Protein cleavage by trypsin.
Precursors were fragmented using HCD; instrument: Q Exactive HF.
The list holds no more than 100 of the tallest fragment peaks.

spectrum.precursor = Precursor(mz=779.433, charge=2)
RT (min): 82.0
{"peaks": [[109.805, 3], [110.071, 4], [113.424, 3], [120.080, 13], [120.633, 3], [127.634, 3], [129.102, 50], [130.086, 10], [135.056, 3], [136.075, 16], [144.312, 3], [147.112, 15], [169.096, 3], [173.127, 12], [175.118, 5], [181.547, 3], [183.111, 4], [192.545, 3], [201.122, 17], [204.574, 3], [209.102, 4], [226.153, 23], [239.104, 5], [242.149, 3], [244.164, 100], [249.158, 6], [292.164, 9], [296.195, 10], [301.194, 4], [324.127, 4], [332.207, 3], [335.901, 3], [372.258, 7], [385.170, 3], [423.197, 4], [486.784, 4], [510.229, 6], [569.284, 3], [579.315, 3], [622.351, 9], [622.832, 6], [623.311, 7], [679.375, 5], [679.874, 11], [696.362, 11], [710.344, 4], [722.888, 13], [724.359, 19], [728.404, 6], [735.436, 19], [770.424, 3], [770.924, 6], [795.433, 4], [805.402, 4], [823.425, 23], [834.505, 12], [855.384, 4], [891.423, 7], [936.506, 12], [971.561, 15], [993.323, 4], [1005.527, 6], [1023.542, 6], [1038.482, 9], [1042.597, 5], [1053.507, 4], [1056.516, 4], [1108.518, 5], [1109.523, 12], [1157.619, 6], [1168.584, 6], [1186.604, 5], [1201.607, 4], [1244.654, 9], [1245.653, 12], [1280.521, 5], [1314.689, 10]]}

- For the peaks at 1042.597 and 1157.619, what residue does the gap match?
  The spacing of 115.022 matches aspartate (D), whose residue mass is 115.027.

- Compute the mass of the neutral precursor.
  (m/z − 1.00728) × 2 = 1556.851 Da.

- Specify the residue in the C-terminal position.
  K = lysine.

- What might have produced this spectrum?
  LSLSDAHVLSYKPK (0.99)

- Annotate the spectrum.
  110.07 is immonium H; 129.10 is y1-H2O+; 130.09 is y1-NH3+; 136.08 is immonium Y; 147.11 is y1+; 173.13 is a2+; 183.11 is b2-H2O+; 201.12 is b2+; 209.10 is internal-AH; 226.15 is y2-H2O+; 244.16 is y2+; 292.16 is internal-YK; 296.20 is b3-H2O+; 324.13 is internal-DAH; 372.26 is y3+; 423.20 is internal-DAHV; 569.28 is b6-H2O+; 579.32 is y10++; 622.35 is y5+; 622.83 is y11++; 679.38 is y12++; 696.36 is a7+; 722.89 is y13++; 724.36 is b7+; 735.44 is y6+; 770.42 is precursor-H2O++; 770.92 is precursor-NH3++; 795.43 is a8+; 823.43 is b8+; 834.51 is y7+; 936.51 is b9+; 971.56 is y8+; 1005.53 is b10-H2O+; 1023.54 is b10+; 1042.60 is y9+; 1157.62 is y10+; 1168.58 is b11-H2O+; 1186.60 is b11+; 1244.65 is y11+; 1245.65 is y11+ M+1; 1314.69 is b12+

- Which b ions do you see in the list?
  b2, b7, b8, b9, b10, b11 and b12.

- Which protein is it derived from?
  Photosynthetic NDH subunit of subcomplex B 2, chloroplastic (PNSB2, Q94AQ8, Arabidopsis thaliana), residues 65 to 78 (other genes whose proteins hold it: 3).

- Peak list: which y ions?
  y1, y2, y3, y5, y6, y7, y8, y9, y10, y11, y12 and y13.